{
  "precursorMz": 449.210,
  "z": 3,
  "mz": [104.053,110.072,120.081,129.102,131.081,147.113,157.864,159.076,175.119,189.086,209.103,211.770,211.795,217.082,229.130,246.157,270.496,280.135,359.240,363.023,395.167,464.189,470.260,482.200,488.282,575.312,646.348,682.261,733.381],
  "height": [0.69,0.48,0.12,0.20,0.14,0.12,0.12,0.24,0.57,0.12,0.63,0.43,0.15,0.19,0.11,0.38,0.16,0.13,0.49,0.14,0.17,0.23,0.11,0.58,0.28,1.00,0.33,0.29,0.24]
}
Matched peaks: 175.119 = y1, 246.157 = y2, 359.240 = y3, 488.282 = y4, 575.312 = y5, 646.348 = y6, 733.381 = y7, 209.103 = b2, 395.167 = b4, 482.200 = b5, 229.130 = y2-NH3, 464.189 = b5-H2O, 682.261 = b7-H2O, 131.081 = int. SA-CO, 159.076 = int. SA, 189.086 = int. ES-CO, 217.082 = int. ES, 104.053 = imm. M, 110.072 = imm. H
Hits:
- HAGESMSASEIAR (secure)
PTMs: none
Chemical formula: C53H88N18O21S
Theoretical neutral mass: 1344.6092 Da
Matched intensity: 81%
Protein: ATP-dependent protease subunit ClpQ (clpQ, P39070)
Residues: 146-158
Neutral mass: 1344.608 Da

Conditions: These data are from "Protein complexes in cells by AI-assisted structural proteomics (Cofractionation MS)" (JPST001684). The sample analysed here came from Bacillus subtilis subsp. subtilis str. 168. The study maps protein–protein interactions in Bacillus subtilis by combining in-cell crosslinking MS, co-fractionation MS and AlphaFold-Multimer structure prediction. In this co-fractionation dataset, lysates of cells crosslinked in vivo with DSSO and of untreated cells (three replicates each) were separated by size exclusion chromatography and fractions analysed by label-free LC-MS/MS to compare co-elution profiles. Sample details: strain: 168. The protein sample was treated with trypsin for digestion. The instrument in this experiment was Q Exactive.